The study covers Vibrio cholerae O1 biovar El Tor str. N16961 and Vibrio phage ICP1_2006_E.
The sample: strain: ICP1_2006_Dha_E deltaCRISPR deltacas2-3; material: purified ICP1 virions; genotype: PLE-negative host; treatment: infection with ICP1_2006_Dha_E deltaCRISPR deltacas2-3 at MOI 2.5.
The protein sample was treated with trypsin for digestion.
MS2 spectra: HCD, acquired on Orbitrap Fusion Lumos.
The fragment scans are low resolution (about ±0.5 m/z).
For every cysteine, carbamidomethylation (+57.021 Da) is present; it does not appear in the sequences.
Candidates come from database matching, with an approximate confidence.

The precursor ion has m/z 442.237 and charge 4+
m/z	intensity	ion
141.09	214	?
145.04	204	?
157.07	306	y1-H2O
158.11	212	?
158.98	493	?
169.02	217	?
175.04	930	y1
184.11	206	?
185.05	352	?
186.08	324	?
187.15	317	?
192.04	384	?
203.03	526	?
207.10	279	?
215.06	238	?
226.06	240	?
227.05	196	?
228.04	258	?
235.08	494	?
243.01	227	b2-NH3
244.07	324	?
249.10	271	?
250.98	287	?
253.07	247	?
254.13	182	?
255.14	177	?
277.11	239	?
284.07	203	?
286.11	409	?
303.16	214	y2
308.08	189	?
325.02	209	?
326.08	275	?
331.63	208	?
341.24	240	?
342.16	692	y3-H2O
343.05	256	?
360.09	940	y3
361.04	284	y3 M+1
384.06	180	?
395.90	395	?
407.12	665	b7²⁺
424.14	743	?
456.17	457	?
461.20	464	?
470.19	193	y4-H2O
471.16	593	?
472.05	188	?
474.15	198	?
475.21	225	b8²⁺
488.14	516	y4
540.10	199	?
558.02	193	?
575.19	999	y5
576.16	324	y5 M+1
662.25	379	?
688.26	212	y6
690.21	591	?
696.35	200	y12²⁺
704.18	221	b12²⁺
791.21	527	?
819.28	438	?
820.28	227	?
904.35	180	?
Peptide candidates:
  MKDALRPHELSQGQR, 0.99
Mods: none
Calculated mass: 1764.9053 Da
Explained intensity: 33%
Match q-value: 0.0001